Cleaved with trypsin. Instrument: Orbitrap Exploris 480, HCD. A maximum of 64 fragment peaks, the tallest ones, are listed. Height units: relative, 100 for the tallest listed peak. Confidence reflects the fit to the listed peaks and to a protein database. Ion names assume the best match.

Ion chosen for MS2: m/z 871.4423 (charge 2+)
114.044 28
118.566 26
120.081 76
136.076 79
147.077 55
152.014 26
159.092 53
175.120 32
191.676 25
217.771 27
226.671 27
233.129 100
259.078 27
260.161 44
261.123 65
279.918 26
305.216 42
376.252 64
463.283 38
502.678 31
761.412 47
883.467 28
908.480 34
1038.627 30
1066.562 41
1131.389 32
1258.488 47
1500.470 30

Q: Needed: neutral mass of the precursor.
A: The value is 1740.870 Da, the product of (m/z − 1.00728) and 2.

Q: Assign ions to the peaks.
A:
- 147.077: y1 +Q
- 260.161: y2 +I
- 376.252: b1 +(+304.21)-A
- 463.283: b2 +S
- 761.412: b5 +PNS
- 908.480: b6 +F
- 233.129: int(PY-CO)
- 261.123: int(PY)
- 120.081: F immonium
- 136.076: Y immonium
- 159.092: W immonium
- 305.216: cleaved tag

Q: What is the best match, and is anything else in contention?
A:
1. (+304.21)-ASPNSFWQPYIQ (very strong)